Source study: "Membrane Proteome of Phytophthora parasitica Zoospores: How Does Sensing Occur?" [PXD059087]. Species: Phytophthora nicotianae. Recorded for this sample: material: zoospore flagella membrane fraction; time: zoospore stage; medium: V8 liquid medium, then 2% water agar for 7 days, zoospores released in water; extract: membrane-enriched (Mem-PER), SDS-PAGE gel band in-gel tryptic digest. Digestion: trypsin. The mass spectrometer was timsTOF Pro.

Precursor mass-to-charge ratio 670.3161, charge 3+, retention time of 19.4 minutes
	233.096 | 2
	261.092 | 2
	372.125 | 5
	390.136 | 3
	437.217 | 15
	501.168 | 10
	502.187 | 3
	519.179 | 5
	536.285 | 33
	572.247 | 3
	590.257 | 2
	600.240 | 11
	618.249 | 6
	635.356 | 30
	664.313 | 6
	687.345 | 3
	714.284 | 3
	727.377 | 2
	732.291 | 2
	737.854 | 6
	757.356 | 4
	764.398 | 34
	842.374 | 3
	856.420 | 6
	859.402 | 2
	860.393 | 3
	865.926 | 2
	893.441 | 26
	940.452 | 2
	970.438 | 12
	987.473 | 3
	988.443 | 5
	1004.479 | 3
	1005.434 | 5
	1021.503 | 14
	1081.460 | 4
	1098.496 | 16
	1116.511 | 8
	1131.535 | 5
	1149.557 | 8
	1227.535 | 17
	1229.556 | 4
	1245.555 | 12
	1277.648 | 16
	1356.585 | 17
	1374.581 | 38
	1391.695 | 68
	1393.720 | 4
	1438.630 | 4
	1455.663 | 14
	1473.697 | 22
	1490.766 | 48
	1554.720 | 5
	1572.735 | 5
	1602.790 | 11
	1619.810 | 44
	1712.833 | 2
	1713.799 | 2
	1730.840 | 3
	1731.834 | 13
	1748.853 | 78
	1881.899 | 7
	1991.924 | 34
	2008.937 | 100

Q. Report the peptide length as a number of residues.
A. 16 amino acid residues.

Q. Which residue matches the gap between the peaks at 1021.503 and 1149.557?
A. The separation is 128.054, consistent with glutamine (Q) at residue mass 128.059.

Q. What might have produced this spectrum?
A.
1. EMEEVNKQQEEVVFDR (confident, 99%)

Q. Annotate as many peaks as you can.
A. 233.10 a2; 261.09 b2; 372.13 b3-18; 390.14 b3; 437.22 y3; 501.17 b4-18; 519.18 b4; 536.29 y4; 590.26 a5; 600.24 b5-18; 618.25 b5; 635.36 y5; 664.31 p-18(3+); 687.35 y11-18(2+); 714.28 b6-18; 732.29 b6; 764.40 y6; 842.37 b7-18; 860.39 b7; 865.93 y14-18(2+); 893.44 y7; 940.45 y15(2+); 970.44 b8-18; 988.44 b8; 1004.48 y8-17; 1021.50 y8; 1098.50 b9-18; 1116.51 b9; 1149.56 y9; 1227.54 b10-18; 1245.56 b10; 1277.65 y10; 1356.59 b11-18; 1374.58 b11; 1391.70 y11; 1455.66 b12-18; 1490.77 y12; 1554.72 b13-18; 1572.74 b13; 1602.79 y13-17; 1619.81 y13; 1730.84 y14-18; 1731.83 y14-17; 1748.85 y14; 2008.94 p

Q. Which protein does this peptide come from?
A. mitochondrial processing peptidase (L915_07832, W2GXQ1), residues 159 to 174 (other genes whose proteins hold it: 1).

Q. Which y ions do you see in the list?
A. y3, y4, y5, y6, y7, y8, y9, y10, y11, y12, y13, y14 and y15.

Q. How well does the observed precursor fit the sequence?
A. The theoretical m/z is 670.3142, which gives an error of +2.8 ppm.

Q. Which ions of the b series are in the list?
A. b2, b3, b4, b5, b6, b7, b8, b9, b10, b11 and b13.